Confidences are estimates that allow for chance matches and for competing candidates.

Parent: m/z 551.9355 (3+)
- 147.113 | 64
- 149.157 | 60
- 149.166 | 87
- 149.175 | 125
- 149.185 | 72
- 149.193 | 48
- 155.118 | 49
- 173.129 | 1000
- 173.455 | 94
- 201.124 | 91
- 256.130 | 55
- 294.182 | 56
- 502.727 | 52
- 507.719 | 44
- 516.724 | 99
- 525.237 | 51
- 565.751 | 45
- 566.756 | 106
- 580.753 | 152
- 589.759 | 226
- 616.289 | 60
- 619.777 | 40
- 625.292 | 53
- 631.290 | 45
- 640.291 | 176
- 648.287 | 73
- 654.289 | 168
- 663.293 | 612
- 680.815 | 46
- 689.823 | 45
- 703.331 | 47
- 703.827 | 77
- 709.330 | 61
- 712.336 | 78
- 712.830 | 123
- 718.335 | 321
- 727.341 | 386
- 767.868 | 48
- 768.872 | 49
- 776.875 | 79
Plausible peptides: not identified

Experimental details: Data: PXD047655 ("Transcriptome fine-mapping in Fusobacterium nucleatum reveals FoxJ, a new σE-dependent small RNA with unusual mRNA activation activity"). The sample was prepared from Fusobacterium nucleatum subsp. nucleatum ATCC 23726. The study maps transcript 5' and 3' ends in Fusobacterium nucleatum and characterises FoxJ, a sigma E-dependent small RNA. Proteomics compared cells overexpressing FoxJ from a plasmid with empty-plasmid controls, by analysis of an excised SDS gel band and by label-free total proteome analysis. Enzyme used for proteolysis: trypsin. MS/MS on Orbitrap Fusion, fragmentation by HCD.